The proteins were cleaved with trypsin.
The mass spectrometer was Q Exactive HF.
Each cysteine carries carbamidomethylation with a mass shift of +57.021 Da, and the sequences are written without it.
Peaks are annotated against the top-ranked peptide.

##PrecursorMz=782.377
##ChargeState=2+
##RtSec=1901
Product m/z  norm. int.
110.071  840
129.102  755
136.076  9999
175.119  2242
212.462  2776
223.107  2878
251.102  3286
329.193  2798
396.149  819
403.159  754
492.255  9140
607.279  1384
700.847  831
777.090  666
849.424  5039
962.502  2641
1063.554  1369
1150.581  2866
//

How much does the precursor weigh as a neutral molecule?
Subtract 1.00728 from the m/z and multiply the result by 2: 1562.739 Da.

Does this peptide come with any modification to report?
None.

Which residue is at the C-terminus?
Arginine, i.e. R.

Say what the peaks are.
175.119 -> y1 +R, 329.193 -> y3 +PG, 492.255 -> y4 +Y, 607.279 -> y5 +D, 849.424 -> y7 +NK, 962.502 -> y8 +I, 1063.554 -> y9 +T, 1150.581 -> y10 +S, 700.847 -> y12^2 +SY, 251.102 -> b2 +YS, 223.107 -> a2, 136.076 -> imm. Y

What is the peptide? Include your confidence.
YSYSTINKDYPGR
P(correct): 0.99